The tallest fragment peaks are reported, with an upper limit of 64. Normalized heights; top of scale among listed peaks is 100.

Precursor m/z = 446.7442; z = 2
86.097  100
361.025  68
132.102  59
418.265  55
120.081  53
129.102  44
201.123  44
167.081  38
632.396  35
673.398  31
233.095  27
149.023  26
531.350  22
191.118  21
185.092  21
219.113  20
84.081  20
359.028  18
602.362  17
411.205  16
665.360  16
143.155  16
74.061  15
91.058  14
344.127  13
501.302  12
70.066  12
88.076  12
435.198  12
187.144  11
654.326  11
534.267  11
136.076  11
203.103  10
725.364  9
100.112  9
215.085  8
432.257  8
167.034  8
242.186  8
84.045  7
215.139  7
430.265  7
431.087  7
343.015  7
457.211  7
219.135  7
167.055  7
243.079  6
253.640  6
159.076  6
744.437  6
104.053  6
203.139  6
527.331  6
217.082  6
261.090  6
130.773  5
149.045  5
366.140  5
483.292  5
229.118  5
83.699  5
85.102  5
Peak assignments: [(132.102, "y1 +L"), (203.139, "y2 +A"), (418.265, "y4 +KS"), (531.350, "y5 +L"), (632.396, "y6 +T"), (261.090, "b2 +EM"), (201.123, "y4-NH3²⁺"), (243.079, "b2-H2O"), (344.127, "b3-H2O"), (457.211, "b4-H2O"), (233.095, "a2"), (430.265, "internal TLKS"), (74.061, "immonium T"), (84.045, "immonium E-H2O"), (84.081, "immonium K-NH3"), (86.097, "immonium L/I"), (104.053, "immonium M")]
Putative peptide: EMTLKSAL (99%)
Mods: none
Elemental formula: C38H69N9O13S
Monoisotopic mass: 891.4736 Da
Mass error: +0.3 ppm
Bonds covered: 5 of 7
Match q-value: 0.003
Taxon: Homo sapiens
Order not shown by the fragments: E1-M2, K5-S6

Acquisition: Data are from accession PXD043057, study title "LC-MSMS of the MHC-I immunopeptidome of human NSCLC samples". The sample was prepared from Homo sapiens. Recorded for this sample: material: lung tumor tissue; clinical group: non-small cell lung carcinoma; extract: MHC class I immunoprecipitation (W6/32), eluted peptides. The peptides went into the measurement without being digested by a protease. Spectra were acquired on orbitrap.